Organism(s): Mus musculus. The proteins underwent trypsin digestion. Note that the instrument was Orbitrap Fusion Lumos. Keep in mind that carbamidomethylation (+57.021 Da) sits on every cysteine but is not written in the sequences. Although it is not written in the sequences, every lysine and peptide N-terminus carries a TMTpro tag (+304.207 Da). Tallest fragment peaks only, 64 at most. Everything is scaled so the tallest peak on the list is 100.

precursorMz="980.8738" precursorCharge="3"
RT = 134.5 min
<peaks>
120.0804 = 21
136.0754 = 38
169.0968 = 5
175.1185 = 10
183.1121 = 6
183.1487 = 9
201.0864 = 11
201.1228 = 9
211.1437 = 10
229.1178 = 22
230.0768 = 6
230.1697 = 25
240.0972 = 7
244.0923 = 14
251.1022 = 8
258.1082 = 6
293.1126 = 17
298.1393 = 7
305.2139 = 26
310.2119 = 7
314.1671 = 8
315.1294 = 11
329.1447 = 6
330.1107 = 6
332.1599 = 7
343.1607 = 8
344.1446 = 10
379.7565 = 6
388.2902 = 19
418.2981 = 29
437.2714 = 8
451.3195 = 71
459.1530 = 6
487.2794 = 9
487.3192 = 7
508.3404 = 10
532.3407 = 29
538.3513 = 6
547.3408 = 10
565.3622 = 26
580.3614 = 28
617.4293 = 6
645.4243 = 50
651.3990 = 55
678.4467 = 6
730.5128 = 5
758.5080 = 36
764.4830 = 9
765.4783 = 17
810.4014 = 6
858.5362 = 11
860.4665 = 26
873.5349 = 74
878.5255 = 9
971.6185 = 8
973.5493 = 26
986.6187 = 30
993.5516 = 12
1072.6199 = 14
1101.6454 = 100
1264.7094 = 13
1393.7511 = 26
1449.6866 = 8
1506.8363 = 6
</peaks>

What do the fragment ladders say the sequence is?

With m/z 980.8738 and charge 3+, the precursor has a neutral mass of 2939.600 Da.

Beginning at water plus a proton (19.018), read the y ions from the C-terminus:
y1 451.3195: +432.3017 = K(+304.21)
y2 580.3614: +129.0419 = E
y3 651.3990: +71.0376 = A
y4 764.4830: +113.0840 = L/I
y5 878.5255: +114.0425 = N
y6 993.5516: +115.0261 = D
Remainder from the last y ion to MH+: 1947.06 = a stretch that the mass alone does not identify

The b ladder begins at 1.007 (a proton) and is read from the N-terminus:
b1 418.2981: +417.2908 = L/I with the terminal +304.21
b2 532.3407: +114.0426 = N
b3 645.4243: +113.0836 = L/I
b4 758.5080: +113.0837 = L/I
b5 873.5349: +115.0269 = D
b6 986.6187: +113.0838 = L/I
b7 1101.6454: +115.0267 = D
b8 1264.7094: +163.0640 = Y
b9 1393.7511: +129.0417 = E
b10 1506.8363: +113.0852 = L/I

From b 1506.8363, y 993.5516 and the neutral mass: 441.23 = a stretch that the mass alone does not identify

Partial sequence: LNLLDLDYEL[441.23]DNLAEK. Any L could be I.

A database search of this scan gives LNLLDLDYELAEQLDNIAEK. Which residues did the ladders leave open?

441.23 = AEQL (calculated 441.222)
The whole peptide comes to 2939.599 Da, against 2939.600 measured.

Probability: 99%
Peak assignments: Y immonium at 136.0754, int. AE at 201.0864, int. LD-CO at 201.1228, int. LD at 229.1178, int. DN at 230.0768, int. EQ-H2O at 240.0972, int. EQ at 258.1082, int. YE at 293.1126, cleaved tag at 305.2139, int. AEQ at 329.1447, int. LDN at 343.1607, int. DLD at 344.1446, b1 at 418.2981, y1 at 451.3195, b2 at 532.3407, y2 at 580.3614, a3 at 617.4293, b3 at 645.4243, y3 at 651.3990, a4 at 730.5128, b4 at 758.5080, y4 at 764.4830, b5 at 873.5349, y5 at 878.5255, b6 at 986.6187, y6 at 993.5516, b7 at 1101.6454, b8 at 1264.7094, b9 at 1393.7511, b10 at 1506.8363